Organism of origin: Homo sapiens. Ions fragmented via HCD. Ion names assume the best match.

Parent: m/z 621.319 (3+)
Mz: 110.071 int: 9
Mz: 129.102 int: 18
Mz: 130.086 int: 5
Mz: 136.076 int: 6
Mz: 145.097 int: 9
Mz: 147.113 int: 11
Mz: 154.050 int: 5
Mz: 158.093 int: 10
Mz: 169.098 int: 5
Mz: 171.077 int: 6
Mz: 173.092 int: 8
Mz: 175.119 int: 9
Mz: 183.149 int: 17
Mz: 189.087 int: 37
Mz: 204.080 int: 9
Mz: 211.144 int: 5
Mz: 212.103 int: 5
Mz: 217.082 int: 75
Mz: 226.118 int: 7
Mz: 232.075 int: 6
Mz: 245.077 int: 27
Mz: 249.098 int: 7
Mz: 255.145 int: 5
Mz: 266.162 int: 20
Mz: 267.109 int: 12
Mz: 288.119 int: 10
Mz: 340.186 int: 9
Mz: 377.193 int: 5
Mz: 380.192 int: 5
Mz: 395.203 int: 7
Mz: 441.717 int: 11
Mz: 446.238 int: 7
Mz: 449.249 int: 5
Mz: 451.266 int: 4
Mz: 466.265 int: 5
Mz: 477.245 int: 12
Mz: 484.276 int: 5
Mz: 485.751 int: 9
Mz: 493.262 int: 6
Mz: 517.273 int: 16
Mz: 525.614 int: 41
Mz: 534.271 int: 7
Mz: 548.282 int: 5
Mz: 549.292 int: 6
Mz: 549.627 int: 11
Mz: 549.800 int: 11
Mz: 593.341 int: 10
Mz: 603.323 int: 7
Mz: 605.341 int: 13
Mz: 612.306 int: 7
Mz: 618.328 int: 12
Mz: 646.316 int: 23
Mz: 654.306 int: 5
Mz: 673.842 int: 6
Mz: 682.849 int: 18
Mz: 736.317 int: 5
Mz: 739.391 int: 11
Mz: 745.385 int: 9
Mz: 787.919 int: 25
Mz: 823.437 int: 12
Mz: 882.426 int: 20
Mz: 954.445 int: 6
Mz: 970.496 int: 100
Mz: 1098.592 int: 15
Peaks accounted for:
y1: 175.119
y4: 446.238
y5: 517.273
y6: 646.316
y7: 745.385
y9: 970.496
y9++: 485.751
y10: 1098.592
y10++: 549.800
y11++: 618.328
y12++: 682.849
y13++: 739.391
y14++: 787.919
y14+++: 525.614
y15++: 823.437
y15+++: 549.292
b2: 217.082
b3: 288.119
y1-NH3: 158.093
y2-NH3: 255.145
y12-H2O++: 673.842
a2: 189.087
int(AP): 169.098
int(PL-CO): 183.149
int(PL): 211.144
int(PQ): 226.118
int(EH-H2O): 249.098
int(HK): 266.162
int(EH): 267.109
int(PLE): 340.186
int(EHK-H2O): 377.193
int(LEH): 380.192
int(EHK): 395.203
int(PLEH): 477.245
int(PLEHK): 605.341
Imm-H: 110.071
y15+++ iso1: 549.627
Peptide: SEAPLEHKPQVEASSPR - 99%
Modified residues: none
Calculated mass: 1860.9330 Da
Explained intensity: 73%
Protein match: Serine/threonine-protein kinase Nek9 (NEK9, Q8TD19)
Location: 855-871
Organism: Homo sapiens
Observed mass: 1860.935 Da
Order not shown by the fragments: S1-E2, P9-Q10, S14-P16